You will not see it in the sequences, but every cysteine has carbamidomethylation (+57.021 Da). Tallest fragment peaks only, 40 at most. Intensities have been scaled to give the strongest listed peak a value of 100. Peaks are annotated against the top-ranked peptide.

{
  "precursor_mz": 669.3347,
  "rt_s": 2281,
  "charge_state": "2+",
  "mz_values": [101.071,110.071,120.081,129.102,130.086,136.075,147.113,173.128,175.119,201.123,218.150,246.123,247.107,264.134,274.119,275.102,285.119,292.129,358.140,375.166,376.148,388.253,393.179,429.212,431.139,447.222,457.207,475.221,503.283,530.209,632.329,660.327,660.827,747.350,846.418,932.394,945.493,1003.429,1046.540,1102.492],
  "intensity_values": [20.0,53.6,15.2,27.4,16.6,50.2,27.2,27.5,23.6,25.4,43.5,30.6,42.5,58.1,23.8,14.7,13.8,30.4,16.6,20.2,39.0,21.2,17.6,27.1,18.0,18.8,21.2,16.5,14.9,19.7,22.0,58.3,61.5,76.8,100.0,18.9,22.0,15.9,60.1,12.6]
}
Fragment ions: 147.113 (y1); 218.150 (y2); 388.253 (y4); 503.283 (y5); 632.329 (y6); 747.350 (y7); 846.418 (y8); 945.493 (y9); 1046.540 (y10); 292.129 (b2); 393.179 (b3); 129.102 (y1-H2O); 130.086 (y1-NH3); 201.123 (y2-NH3); 274.119 (b2-H2O); 275.102 (b2-NH3); 375.166 (b3-H2O); 376.148 (b3-NH3); 475.221 (b4-NH3); 932.394 (b8-H2O); 1003.429 (b9-H2O); 1102.492 (b10-H2O); 101.071 (a1); 264.134 (a2); 660.327 (parent-H2O++); 660.827 (parent-NH3++); 431.139 (internal DEN[Deamidated]A); 136.075 (immonium Y)
Best match: QYTVVDEN[Deamidated]AVAK (high)
Formula: C58H92N14O22; Monoisotopic mass: 1336.6511 Da; Precursor mass error: +2.8 ppm; Explained intensity: 75%; Backbone bonds with an ion: 9 of 11; Observed mass: 1336.655 Da

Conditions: Organism(s): Homo sapiens. Recorded for this sample: method: Q Exactive, LC-MS/MS. Fragmentation type: HCD.